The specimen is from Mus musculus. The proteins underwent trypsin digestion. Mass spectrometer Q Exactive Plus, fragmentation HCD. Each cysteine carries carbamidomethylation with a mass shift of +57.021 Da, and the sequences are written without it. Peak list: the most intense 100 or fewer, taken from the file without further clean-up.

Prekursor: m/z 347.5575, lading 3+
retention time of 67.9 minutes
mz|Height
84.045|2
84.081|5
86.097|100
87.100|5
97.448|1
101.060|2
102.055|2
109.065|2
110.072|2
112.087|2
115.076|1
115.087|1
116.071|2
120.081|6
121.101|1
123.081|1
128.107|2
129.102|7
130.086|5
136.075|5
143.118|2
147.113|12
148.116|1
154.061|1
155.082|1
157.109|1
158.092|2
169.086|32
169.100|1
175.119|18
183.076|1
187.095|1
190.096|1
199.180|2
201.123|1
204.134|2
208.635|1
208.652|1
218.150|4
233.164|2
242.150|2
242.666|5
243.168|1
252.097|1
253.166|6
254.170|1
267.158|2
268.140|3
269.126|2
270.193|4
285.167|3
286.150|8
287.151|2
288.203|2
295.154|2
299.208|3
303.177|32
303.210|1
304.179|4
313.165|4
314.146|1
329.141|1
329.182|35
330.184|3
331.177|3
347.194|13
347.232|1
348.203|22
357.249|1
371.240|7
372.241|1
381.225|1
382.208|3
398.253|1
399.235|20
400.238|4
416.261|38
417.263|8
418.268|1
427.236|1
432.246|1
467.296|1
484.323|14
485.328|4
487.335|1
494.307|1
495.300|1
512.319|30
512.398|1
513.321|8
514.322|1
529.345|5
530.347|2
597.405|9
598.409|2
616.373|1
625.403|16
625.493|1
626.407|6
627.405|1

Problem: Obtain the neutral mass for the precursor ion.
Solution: From (m/z − 1.00728) × 3 we get 1039.651 Da.

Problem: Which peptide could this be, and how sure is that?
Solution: {"LRELLIQR": "99%"}

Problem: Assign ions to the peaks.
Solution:
mz,ion
84.045,immonium E-18
86.097,immonium L/I
87.100,immonium L/I isotope
102.055,immonium E
112.087,immonium R-17
157.109,y1-18
158.092,y1-17
175.119,y1
208.635,y3^2
242.150,int. IQ
253.166,b2-17
254.170,b2-17 isotope
270.193,b2
285.167,y2-18
286.150,y2-17
287.151,y2-17 isotope
303.177,y2
304.179,y2 isotope
371.240,a3
372.241,a3 isotope
381.225,b3-18
382.208,b3-17
398.253,y3-18
399.235,b3
400.238,b3 isotope
416.261,y3
417.263,y3 isotope
418.268,y3 2nd isotope
484.323,a4
485.328,a4 isotope
494.307,b4-18
512.319,b4
513.321,b4 isotope
514.322,b4 2nd isotope
529.345,y4
530.347,y4 isotope
597.405,a5
598.409,a5 isotope
625.403,b5
626.407,b5 isotope
627.405,b5 2nd isotope

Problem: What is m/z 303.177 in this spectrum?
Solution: Ion y2 is the peak at m/z 303.177: the last 2 residues (QR), charge 1+.

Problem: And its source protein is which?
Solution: Coronin-2A (Coro2a, Q8C0P5), residues 496 to 503.